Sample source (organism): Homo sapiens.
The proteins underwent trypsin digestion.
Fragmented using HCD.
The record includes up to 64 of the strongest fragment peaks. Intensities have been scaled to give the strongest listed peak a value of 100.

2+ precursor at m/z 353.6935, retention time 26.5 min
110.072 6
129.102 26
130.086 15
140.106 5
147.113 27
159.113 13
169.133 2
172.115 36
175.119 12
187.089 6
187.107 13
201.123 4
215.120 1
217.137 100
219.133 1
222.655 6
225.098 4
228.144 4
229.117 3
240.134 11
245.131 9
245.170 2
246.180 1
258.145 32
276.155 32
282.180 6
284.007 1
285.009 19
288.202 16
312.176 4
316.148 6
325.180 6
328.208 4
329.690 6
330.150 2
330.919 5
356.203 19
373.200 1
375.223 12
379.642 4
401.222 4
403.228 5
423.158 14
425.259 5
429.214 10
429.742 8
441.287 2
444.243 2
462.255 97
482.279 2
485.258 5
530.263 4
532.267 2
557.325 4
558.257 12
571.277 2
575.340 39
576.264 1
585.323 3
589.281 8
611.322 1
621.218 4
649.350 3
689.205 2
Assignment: MISVEK (prob. 50%); MLSVEK (prob. 50%)
Leucine and isoleucine cannot be told apart here.
Peak assignments (top candidate):
y1-H2O: 129.102
y1-NH3: 130.086
y1: 147.113
int(SV-CO): 159.113
int(SV): 187.107
int(IS): 201.123
a2: 217.137
int(VE): 229.117
b2: 245.131
y2-H2O: 258.145
y2: 276.155
int(SVE): 316.148
y3: 375.223
y4-H2O: 444.243
y4: 462.255
y5-H2O: 557.325
y5: 575.340